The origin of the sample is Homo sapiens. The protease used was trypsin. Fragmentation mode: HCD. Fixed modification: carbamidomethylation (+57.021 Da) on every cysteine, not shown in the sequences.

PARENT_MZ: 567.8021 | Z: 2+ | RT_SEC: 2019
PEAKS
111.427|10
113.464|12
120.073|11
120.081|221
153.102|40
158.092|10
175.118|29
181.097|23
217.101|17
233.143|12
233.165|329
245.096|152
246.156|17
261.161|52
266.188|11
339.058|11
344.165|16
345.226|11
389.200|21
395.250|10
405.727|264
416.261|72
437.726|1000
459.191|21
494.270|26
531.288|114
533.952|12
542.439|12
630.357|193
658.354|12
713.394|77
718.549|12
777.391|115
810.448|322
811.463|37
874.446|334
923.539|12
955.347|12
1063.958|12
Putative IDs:
1) FLPM[Oxidation]VDAVAR 0.99
Monoisotopic mass: 1133.5903 Da
Cleavages seen: 9 of 9
Neutral mass: 1133.590 Da
Order not shown by the fragments: none
Matched peaks: [(120.081, "imm. F"), (158.092, "y1-NH3"), (175.118, "y1"), (217.101, "internal PM[Oxidation]-CO"), (233.165, "a2"), (245.096, "internal PM[Oxidation]"), (246.156, "y2"), (261.161, "b2"), (344.165, "internal PM[Oxidation]V"), (345.226, "y3"), (389.200, "y7++"), (405.727, "y8-CH4SO++"), (416.261, "y4"), (437.726, "y8++"), (459.191, "internal PM[Oxidation]VD"), (494.270, "y9++"), (531.288, "y5"), (630.357, "y6"), (713.394, "y7-CH4SO"), (777.391, "y7"), (810.448, "y8-CH4SO"), (874.446, "y8")]